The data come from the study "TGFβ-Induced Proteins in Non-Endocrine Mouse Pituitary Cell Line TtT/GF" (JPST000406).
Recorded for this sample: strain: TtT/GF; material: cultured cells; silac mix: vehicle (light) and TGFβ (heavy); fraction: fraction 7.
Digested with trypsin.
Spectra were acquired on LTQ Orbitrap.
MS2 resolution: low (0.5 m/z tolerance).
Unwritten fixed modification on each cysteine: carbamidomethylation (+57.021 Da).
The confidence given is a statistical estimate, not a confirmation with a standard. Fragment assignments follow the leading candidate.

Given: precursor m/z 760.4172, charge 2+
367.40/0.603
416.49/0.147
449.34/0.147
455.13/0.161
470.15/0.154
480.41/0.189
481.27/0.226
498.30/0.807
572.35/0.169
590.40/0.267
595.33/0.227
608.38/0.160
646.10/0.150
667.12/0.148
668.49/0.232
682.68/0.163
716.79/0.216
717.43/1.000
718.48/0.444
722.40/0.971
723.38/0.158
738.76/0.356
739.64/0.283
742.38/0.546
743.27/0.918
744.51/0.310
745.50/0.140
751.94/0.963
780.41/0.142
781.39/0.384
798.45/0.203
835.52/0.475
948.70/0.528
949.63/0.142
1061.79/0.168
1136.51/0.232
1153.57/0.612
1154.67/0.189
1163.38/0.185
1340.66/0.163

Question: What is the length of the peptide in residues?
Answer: 12 residues in total.

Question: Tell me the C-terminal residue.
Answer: R (arginine).

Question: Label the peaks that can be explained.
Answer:
- y2, 367.40
- y3, 480.41
- y4, 608.38
- y5, 722.40
- y6, 835.52
- y7, 948.70
- y8, 1061.79
- y9++, 595.33
- y10++, 646.10
- b5, 572.35
- b7, 798.45
- b10, 1153.57
- y4-H2O, 590.40
- b6-NH3, 668.49
- b7-H2O, 780.41
- b7-NH3, 781.39
- b10-NH3, 1136.51
- y5 isotope, 723.38
- y7 isotope, 949.63
- b10 isotope, 1154.67

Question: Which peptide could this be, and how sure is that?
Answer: DNTQLLINQLWR(+6) (0.99)

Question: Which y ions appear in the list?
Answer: y2, y3, y4, y5, y6, y7, y8, y9 and y10.

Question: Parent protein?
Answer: Ribosome biogenesis regulatory protein homolog (Rrs1, Q9CYH6), residues 67 to 78.

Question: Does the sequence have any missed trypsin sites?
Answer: None present.